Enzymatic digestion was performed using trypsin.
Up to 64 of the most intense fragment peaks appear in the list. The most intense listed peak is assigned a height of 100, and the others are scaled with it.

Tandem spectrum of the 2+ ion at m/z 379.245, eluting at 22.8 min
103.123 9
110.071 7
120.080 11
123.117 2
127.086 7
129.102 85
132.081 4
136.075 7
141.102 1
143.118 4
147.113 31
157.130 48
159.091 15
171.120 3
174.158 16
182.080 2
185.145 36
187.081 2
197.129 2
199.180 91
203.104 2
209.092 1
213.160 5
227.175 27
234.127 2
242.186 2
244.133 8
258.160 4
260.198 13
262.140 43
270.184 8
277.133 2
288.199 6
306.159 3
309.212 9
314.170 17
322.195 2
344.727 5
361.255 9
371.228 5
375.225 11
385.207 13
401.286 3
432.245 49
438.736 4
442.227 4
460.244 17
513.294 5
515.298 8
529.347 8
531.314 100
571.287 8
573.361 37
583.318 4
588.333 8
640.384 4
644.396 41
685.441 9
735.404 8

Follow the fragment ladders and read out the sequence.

Converting the precursor at m/z 379.245 (2+) to neutral mass gives 756.475 Da.

The y series goes from the C-terminus, and its starting value is water plus a proton (19.018):
y1 147.113: +128.095 = K
y2 262.140: +115.027 = D
y3 375.225: +113.085 = L/I
y4 432.245: +57.020 = G
y5 531.314: +99.069 = V
y6 644.396: +113.082 = L/I
Between the last y ion and the whole peptide (MH+): 113.09 = L/I

The matching sequence is LLVGLDK, which has a calculated mass of 756.475 Da. Telling L from I takes more than these masses.

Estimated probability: 99%
Assigned peaks: y1-H2O 129.102 | y1 147.113 | a2 199.180 | LV internal 213.160 | b2 227.175 | y2 262.140 | LVG internal 270.184 | y3 375.225 | VGLD internal 385.207 | y4 432.245 | y5 531.314 | y6 644.396